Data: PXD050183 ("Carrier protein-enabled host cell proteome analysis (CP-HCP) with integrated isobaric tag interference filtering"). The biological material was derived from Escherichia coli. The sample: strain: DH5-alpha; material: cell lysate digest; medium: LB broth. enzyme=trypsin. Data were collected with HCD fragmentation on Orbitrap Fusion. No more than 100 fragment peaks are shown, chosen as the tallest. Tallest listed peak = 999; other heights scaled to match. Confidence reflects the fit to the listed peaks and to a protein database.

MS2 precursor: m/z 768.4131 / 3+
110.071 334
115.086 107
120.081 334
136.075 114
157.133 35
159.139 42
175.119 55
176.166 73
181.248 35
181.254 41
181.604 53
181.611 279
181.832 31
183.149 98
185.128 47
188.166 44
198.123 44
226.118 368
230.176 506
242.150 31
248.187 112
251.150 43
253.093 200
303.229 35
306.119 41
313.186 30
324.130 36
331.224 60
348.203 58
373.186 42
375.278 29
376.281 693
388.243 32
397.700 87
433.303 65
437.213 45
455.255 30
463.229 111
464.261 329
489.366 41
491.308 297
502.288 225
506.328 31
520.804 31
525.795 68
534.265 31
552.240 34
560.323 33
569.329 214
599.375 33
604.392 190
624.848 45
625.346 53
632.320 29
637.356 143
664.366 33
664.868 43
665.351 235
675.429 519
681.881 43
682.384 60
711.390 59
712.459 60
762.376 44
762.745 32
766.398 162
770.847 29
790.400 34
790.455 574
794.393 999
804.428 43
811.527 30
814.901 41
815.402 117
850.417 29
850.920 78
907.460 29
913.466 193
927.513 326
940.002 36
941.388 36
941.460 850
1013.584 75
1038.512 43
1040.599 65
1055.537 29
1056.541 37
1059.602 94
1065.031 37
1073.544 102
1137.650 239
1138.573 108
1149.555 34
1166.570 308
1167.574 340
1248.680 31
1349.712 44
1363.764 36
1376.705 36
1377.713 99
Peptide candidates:
#1 (+229.16)-TGNYEFPQPLHDALDK(+229.16)	0.99
PTMs: a TMT 6/10/11-plex tag on the N-terminus and a TMT 6/10/11-plex tag on K16
Chemical formula: C99[13C]8H161N23[15N]2O31
Error: +7.6 ppm
Share of listed intensity explained: 74%
Cleavages seen: 15 of 15
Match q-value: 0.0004
Precursor neutral mass: 2302.217 Da
Order not shown by the fragments: none
Fragment assignments:
mz,ion
794.393,b5
941.460,b6
376.281,y1
790.455,y5
675.429,y4
226.118,PQ internal
1167.574,b8 iso1
120.081,immonium F
110.071,immonium H
464.261,y6^2
927.513,y6
1166.570,b8
491.308,y2
1137.650,y8
665.351,b4
502.288,b3
569.329,y8^2
253.093,HD internal
913.466,a6
604.392,y3
766.398,a5
637.356,a4
136.075,immonium Y
463.229,PLHD internal
1138.573,a8
1040.599,y7
331.224,b1
682.384,y10^2 iso1
348.203,PLH internal
625.346,y9-NH3^2 iso1
185.128,AL internal
437.213,LHDA internal
624.848,y9-NH3^2
198.123,PQ-CO internal
681.881,y10^2
251.150,LH internal
1038.512,b7
373.186,FPQ internal
814.901,b12^2
324.130,HDA internal
1376.705,b10
157.133,AL-CO internal
303.229,a1
1149.555,b8-NH3
560.323,y8-H2O^2
762.745,p-NH3^3
388.243,b2
520.804,y7^2
1248.680,y9-NH3
455.255,y6-H2O^2
850.417,b13^2